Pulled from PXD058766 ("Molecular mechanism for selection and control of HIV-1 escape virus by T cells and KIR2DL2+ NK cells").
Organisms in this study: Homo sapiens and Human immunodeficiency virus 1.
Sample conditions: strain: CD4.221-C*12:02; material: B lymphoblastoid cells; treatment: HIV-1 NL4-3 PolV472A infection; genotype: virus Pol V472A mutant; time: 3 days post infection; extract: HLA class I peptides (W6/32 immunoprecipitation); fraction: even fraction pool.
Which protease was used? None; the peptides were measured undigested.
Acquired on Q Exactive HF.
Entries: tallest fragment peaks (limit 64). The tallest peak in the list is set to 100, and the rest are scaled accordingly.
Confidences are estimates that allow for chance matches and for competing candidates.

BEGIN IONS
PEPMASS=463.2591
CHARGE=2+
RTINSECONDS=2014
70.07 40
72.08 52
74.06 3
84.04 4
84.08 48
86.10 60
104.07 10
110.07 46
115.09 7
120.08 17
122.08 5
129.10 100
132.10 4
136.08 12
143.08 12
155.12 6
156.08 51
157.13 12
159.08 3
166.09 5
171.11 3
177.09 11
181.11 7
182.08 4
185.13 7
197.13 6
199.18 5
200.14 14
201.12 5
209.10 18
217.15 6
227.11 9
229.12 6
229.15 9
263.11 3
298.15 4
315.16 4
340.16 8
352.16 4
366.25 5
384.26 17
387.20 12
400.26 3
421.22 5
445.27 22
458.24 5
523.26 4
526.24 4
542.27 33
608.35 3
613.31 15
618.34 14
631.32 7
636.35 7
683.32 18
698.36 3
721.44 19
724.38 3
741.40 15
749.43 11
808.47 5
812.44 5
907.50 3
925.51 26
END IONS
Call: HAADKLLSA (90%); alternatively INHASLISA (5%)
More than one peptide fits the precursor and some of the fragments.
Modifications: none
Chemical formula: C40H68N12O13
Precursor mass error: +0.8 ppm
Intensity explained: 31%
Backbone bonds with an ion: 4 of 8
Precursor neutral mass: 924.504 Da
Order not fixed by the main ion series: H1-A2, A3-K5, S8-A9
Peaks accounted for (first sequence): 84.08: imm K-NH3, 86.10: imm L/I, 110.07: imm H, 159.08: y2-H2O, 177.09: y2, 181.11: a2, 209.10: b2, 523.26: b5, 608.35: a6, 618.34: b6-H2O, 636.35: b6, 721.44: a7, 749.43: b7, 925.51: prec
Probably mixed in: LAKAPFAAH, 2+, precursor 463.27. Ions: 156.08: y1, 185.13: b2, 227.11: y2, 298.15: y3, 384.26: b4, 542.27: y5, 613.31: y6, 741.40: y7, 812.44: y8